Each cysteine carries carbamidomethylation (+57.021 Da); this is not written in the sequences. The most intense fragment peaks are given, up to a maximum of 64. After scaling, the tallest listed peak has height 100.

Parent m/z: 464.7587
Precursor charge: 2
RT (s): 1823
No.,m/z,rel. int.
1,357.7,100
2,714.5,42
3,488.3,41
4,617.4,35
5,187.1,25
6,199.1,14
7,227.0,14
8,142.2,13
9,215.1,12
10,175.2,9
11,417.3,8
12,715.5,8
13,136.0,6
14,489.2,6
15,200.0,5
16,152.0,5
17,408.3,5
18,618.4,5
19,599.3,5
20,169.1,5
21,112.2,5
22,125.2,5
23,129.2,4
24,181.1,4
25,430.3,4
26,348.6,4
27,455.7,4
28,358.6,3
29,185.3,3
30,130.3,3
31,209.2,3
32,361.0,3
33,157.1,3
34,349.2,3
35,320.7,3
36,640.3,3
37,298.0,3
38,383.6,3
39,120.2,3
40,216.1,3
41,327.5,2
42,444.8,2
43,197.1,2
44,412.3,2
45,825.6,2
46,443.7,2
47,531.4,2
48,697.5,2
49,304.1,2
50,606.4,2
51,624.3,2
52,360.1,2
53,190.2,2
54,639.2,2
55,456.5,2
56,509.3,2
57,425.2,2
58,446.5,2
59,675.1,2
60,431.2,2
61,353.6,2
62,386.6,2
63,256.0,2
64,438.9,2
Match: LTPEAIER - firm, 99%
Mods: none; Chemical formula: C40H69N11O14; Cleavages seen: 6 of 7
Annotation: 157.1 = y1-H2O, 175.2 = y1, 187.1 = a2, 197.1 = b2-H2O, 215.1 = b2, 357.7 = y6^2, 408.3 = y7^2, 417.3 = y3, 488.3 = y4, 489.2 = y4 iso1, 599.3 = y5-H2O, 617.4 = y5, 618.4 = y5 iso1, 697.5 = y6-NH3, 714.5 = y6, 715.5 = y6 iso1

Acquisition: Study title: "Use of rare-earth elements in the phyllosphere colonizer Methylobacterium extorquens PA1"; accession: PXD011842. Biological source: Methylorubrum extorquens PA1. Experimental condition: strain: PA1; material: bacterial cells. Proteins were proteolysed with trypsin. Instrument = Orbitrap Fusion; fragmentation = HCD. Fragments were measured at unit resolution, so match them within 0.5 m/z.